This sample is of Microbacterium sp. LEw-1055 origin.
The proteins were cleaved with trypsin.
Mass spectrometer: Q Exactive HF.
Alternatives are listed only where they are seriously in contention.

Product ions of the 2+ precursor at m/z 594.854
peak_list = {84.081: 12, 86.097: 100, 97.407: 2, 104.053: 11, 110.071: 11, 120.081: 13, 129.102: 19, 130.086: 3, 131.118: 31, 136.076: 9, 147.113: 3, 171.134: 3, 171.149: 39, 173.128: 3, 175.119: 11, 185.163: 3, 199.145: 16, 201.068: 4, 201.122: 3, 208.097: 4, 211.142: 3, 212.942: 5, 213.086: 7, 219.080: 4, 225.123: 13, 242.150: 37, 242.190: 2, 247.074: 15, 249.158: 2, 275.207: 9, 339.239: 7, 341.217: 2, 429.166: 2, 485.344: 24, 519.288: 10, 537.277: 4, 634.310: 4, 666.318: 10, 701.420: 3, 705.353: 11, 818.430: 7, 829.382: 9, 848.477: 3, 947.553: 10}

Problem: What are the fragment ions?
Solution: 147.113 (y1 +K); 275.207 (y2 +K); 485.344 (y4 +PL); 701.420 (y6 +TD); 848.477 (y7 +F); 947.553 (y8 +V); 242.150 (b2 +LQ); 341.217 (b3 +V); 129.102 (y1-18); 130.086 (y1-17); 225.123 (b2-17); 211.142 (internal PL); 213.086 (internal DP); 339.239 (internal PLK); 84.081 (Imm-K-17); 86.097 (Imm-L/I); 120.081 (Imm-F)

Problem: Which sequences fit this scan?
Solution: LQVFTDPLKK
Match probability: 0.99
Probably mixed in: VVISPDTDHLADSVASR (3+, m/z 594.64): 175.119 (y1); 199.145 (b2); 519.288 (y5); 634.310 (y6); 705.353 (y7); 818.430 (y8)